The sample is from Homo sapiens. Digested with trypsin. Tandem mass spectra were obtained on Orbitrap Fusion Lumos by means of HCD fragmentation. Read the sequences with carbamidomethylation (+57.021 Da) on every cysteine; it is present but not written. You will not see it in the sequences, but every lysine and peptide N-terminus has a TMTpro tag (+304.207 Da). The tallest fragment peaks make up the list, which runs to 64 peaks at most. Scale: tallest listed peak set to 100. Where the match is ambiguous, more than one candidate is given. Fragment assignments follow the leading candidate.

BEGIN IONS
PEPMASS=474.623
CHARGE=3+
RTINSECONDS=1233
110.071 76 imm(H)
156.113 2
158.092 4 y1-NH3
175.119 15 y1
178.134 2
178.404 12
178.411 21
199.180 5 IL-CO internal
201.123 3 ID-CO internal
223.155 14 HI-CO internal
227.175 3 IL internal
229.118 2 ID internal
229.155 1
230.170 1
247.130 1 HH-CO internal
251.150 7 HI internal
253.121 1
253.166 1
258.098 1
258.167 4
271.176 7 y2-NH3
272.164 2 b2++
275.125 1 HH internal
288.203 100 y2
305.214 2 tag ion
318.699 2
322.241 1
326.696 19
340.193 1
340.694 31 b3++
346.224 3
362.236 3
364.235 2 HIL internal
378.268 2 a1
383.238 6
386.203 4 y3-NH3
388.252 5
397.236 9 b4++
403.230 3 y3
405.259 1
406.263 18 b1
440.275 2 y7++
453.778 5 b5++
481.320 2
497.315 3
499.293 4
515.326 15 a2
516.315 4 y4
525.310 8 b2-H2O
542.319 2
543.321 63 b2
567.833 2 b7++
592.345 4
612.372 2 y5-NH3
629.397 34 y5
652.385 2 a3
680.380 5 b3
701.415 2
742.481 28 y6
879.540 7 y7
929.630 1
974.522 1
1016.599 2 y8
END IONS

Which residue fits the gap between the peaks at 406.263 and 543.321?
That is a gap of 137.058, so it matches histidine (H) (residue mass 137.059).

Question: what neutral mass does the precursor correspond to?
Using (m/z − 1.00728) × 3, the mass is 1420.847 Da.

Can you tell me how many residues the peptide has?
The peptide has 9 residues.

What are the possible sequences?
THHILIDLR
Probability correct: 99%